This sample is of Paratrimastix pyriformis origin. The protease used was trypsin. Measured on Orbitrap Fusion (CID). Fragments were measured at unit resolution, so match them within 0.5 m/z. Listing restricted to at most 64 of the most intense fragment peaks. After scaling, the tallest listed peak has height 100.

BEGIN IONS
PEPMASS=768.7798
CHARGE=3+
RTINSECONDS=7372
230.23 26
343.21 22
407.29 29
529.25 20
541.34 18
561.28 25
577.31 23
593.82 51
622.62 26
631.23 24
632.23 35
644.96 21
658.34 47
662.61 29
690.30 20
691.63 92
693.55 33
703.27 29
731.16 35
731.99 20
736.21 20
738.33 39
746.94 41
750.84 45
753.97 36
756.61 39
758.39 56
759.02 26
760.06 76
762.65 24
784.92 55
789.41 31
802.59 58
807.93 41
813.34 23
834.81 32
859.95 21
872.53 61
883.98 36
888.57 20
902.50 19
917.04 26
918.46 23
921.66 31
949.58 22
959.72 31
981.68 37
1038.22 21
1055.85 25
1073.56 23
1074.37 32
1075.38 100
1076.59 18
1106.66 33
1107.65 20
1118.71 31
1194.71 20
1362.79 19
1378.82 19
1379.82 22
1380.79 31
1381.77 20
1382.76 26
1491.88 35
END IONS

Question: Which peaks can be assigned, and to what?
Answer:
ion	m/z
b11 2+	872.53
b9 2+	758.39
b6 2+	593.82
b7 2+	658.34
b10 2+	807.93
y15 2+	981.68
y13	1491.88
y7	789.41
y10	1118.71
b3 2+	407.29
y5	561.28
y8	918.46
b13-H2O 2+	949.58
b1	343.21
b5 2+	529.25
y6	690.30

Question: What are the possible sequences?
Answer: [TMT6plex]-LLK[TMT6plex]PFEEAEVETALTR, probability 0.99

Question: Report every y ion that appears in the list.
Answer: y5, y6, y7, y8, y10, y13 and y15.

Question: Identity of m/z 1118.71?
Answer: The ion y10 gives the peak at m/z 1118.71; it corresponds to the last 10 residues (EAEVETALTR), charge 1+.

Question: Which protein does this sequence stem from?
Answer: Myb-like domain-containing protein (PAPYR_1903, A0ABQ8UVJ3), residues 1989 to 2004.

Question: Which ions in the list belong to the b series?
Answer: b1, b3, b5, b6, b7, b9, b10 and b11.